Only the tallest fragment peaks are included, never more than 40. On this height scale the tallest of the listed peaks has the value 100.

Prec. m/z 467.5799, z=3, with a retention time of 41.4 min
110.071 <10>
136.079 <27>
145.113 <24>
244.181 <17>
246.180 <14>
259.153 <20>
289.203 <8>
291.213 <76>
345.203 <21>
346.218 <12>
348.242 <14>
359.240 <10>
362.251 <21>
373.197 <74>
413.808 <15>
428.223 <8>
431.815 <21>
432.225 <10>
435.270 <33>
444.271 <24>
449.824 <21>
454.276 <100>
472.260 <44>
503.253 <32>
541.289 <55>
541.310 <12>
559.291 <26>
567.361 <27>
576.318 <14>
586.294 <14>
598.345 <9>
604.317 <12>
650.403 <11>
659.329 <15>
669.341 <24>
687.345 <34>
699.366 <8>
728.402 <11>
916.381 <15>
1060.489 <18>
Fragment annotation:
m/z 291.21: y1 +K[+144.1021]
m/z 454.28: y2 +Y
m/z 567.36: y3 +I
m/z 259.15: b1 +[+144.1021]-N
m/z 373.20: b2 +N
m/z 472.26: b3 +V
m/z 559.29: b4 +S
m/z 687.35: b5 +Q
m/z 541.29: b4-H2O
m/z 669.34: b5-H2O
m/z 345.20: a2
m/z 444.27: a3
Rank 1: [+144.1021]-NNVSQM[+15.9949]IYK[+144.1021] (0.99)
Modifications: an iTRAQ 4-plex tag on the N-terminus, oxidation on M6 and an iTRAQ 4-plex tag on K9
Molecular formula: C55[13C]6H101N15[15N]2O18S
Monoisotopic mass: 1399.7373 Da
Precursor error: -13.9 ppm
Explained intensity: 55%
Bond coverage: 8 of 8
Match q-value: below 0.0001
From protein: RNA-binding protein Hfq (hfq, A0A2W1KGE5)
Protein positions: 51-59
Species: Acidithiobacillus ferrooxidans
Order taken from the database: none

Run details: Sample origin: Acidithiobacillus ferrooxidans ATCC 53993. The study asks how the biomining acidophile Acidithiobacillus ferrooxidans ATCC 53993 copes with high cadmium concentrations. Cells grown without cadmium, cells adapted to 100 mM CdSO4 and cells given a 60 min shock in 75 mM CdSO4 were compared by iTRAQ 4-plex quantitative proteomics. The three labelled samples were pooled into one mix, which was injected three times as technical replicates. Experimental condition: strain: ATCC 53993; material: cells; itraq mix: control (114), adapted to 100 mM CdSO4 (115), 60 min shock in 75 mM CdSO4 (116). Protease used: trypsin. These spectra were measured on TripleTOF 5600.